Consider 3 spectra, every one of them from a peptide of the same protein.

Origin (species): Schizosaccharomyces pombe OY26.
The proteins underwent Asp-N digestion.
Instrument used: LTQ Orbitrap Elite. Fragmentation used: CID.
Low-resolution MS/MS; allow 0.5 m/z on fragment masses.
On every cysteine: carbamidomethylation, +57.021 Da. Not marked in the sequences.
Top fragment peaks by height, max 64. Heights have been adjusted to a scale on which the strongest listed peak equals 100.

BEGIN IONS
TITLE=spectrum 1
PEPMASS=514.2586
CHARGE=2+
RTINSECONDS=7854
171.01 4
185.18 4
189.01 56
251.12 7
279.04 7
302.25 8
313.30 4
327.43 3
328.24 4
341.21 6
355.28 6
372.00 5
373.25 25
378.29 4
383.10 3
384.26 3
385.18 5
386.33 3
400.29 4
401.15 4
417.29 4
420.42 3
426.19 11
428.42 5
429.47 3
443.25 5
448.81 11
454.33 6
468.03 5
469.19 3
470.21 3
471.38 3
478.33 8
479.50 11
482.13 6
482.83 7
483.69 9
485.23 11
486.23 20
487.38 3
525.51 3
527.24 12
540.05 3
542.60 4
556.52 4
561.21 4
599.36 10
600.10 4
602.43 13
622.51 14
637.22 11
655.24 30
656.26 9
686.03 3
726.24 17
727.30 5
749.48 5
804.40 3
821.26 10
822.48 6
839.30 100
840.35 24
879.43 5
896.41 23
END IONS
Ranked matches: {"DYFTQAIGL": "99%"}
Marked peaks:
m/z 839.30: b7
m/z 189.01: y2
m/z 655.24: b5
m/z 373.25: y4
m/z 840.35: b7 13C
m/z 896.41: b8
m/z 726.24: b6
m/z 602.43: y6
m/z 527.24: b4
m/z 426.19: b3
m/z 637.22: b5-H2O
m/z 656.26: b5 13C
m/z 302.25: y3
m/z 251.12: a2
m/z 279.04: b2
m/z 749.48: y7
m/z 879.43: b8-NH3
m/z 727.30: b6 13C

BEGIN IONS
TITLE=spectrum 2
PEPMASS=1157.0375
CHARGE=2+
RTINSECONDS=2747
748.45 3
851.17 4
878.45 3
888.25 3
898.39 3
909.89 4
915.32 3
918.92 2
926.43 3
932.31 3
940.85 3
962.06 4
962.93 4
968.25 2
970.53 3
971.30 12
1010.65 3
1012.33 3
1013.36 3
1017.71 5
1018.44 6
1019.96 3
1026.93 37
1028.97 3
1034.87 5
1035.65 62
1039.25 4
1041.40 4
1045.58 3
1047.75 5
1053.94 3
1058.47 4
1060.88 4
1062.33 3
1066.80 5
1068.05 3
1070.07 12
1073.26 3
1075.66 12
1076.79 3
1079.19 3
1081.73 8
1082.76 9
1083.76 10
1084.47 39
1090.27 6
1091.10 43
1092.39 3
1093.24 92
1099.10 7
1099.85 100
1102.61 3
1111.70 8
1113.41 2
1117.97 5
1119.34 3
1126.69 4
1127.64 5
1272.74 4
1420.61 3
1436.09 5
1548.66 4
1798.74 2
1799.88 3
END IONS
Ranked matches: {"DERNHILYSNRSACYASEK": "99%"}
Marked peaks:
m/z 1099.85: y18++
m/z 1084.47: b18++
m/z 1111.70: b9-NH3
m/z 1548.66: y13
m/z 1041.40: b8
m/z 915.32: y8
m/z 878.45: b7
m/z 748.45: b6-NH3
m/z 898.39: y8-NH3
m/z 1799.88: y15 13C
m/z 1798.74: y15

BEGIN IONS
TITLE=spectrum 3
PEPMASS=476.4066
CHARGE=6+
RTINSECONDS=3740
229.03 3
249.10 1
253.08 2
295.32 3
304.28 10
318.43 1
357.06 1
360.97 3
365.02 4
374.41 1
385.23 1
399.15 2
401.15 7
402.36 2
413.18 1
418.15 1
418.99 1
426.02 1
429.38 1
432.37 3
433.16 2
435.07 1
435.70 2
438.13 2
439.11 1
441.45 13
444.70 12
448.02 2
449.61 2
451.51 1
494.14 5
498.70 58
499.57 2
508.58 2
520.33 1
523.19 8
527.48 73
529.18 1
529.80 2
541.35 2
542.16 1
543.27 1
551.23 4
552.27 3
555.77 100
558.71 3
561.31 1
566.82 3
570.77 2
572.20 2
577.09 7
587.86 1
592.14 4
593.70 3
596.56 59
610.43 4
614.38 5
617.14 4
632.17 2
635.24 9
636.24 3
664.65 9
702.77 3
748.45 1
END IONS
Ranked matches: {"DREAYIDPDKAEESRVKGNELFKSG": "99%"}
Marked peaks:
m/z 527.48: y14+++
m/z 441.45: y12+++
m/z 664.65: y18+++
m/z 635.24: b5
m/z 401.15: b3
m/z 636.24: b5 13C

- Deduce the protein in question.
  Heat shock protein sti1 homolog (sti1, Q9USI5).

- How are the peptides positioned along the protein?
  DYFTQAIGL (23-31), DERNHILYSNRSACYASEK (32-50), DREAYIDPDKAEESRVKGNELFKSG (389-413).

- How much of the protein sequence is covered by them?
  Of the 591 residues in the protein, the peptides cover 53, or 9%.